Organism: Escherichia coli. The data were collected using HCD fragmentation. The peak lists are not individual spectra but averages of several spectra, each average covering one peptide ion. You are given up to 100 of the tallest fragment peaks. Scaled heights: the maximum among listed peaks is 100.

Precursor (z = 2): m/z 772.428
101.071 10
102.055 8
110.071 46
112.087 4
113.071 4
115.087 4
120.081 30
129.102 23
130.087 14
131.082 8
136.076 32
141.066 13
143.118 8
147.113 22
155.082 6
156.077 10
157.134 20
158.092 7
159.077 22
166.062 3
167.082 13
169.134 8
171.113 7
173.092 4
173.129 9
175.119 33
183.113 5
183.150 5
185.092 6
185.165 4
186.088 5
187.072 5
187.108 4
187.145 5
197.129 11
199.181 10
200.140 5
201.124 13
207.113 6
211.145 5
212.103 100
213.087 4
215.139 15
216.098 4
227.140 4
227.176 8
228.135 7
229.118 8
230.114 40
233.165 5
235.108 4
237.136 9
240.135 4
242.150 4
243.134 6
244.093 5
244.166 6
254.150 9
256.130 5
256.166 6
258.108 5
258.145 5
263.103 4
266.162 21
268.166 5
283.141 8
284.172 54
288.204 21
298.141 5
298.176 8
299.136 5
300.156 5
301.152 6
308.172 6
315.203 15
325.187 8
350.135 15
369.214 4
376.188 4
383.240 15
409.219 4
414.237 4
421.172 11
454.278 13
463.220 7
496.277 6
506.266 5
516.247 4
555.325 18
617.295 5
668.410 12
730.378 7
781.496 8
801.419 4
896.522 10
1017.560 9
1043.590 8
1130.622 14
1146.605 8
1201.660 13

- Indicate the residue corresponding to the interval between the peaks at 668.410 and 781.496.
  The two peaks differ by 113.086; this matches leucine or isoleucine (L/I), residue mass 113.084.

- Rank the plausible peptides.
  * ASALASFDILTAVHK (99%)

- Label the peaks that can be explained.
  - H immonium, 110.071
- F immonium, 120.081
- y1-18, 129.102
- y1-17, 130.087
- a2, 131.082
- b2-18, 141.066
- internal AV-28, 143.118
- y1, 147.113
- internal TA-18, 155.082
- b2, 159.077
- internal AV, 171.113
- internal TA, 173.092
- internal LT-28, 187.145
- internal LT-18, 197.129
- internal IL-28, 199.181
- internal DI-28, 201.124
- internal SF-28, 207.113
- b3-18, 212.103
- internal LT, 215.139
- internal IL, 227.176
- internal DI, 229.118
- b3, 230.114
- internal SF, 235.108
- internal VH, 237.136
- internal ALA, 256.166
- internal FD, 263.103
- y2-18, 266.162
- y2, 284.172
- internal AVH, 308.172
- b4-18, 325.187
- internal SFD, 350.135
- internal FDI, 376.188
- y3, 383.240
- internal TAVH, 409.219
- b5, 414.237
- internal ASFD, 421.172
- y4, 454.278
- internal SFDI, 463.220
- y5, 555.325
- y6, 668.410
- y7, 781.496
- y8, 896.522
- y9, 1043.590
- y10, 1130.622
- y11, 1201.660

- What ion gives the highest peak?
  The peak at m/z 212.103 belongs to b3-18, i.e. the first 3 residues (ASA), charge 1+ after loss of water.

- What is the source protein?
  GMP reductase (guaC, P60560), residues 63 to 77.